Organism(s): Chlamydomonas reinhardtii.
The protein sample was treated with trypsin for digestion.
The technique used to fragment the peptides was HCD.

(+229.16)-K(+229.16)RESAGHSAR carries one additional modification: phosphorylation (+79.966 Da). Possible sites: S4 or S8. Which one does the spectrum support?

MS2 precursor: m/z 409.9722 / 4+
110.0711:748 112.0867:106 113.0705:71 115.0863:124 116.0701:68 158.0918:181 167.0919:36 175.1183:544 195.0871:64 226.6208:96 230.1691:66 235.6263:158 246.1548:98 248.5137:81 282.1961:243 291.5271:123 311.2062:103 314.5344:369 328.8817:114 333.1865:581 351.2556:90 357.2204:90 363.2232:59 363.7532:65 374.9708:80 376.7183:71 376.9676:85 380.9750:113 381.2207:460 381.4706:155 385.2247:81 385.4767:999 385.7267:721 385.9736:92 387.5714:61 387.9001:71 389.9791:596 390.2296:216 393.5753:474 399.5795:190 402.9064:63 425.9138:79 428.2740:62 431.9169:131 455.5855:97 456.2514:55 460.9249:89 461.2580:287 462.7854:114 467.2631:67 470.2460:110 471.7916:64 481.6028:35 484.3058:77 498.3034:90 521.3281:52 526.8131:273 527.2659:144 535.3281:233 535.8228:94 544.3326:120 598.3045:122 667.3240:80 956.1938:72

Agreement with y4^2 at 235.6263, y3 at 333.1865 and y5 at 527.2659 is found for S4 but not for S8. site: S4 | peptide: (+229.16)-K(+229.16)RES(+79.97)AGHSAR.

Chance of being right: 0.99
Peaks accounted for: 110.0711 is H immonium, 112.0867 is R-17 immonium, 158.0918 is y1-17, 175.1183 is y1, 226.6208 is y4-18^2, 230.1691 is cleaved tag, 235.6263 is y4^2, 246.1548 is y2, 248.5137 is b2^3, 291.5271 is b3^3, 333.1865 is y3, 363.7532 is b2-17^2, 385.4767 is parent-98^4, 385.7267 is parent-98^4 isotope, 385.9736 is parent-98^4 2nd isotope, 428.2740 is b3-17^2, 470.2460 is y4, 527.2659 is y5, 535.3281 is b6-98^2, 598.3045 is y6, 667.3240 is y7-98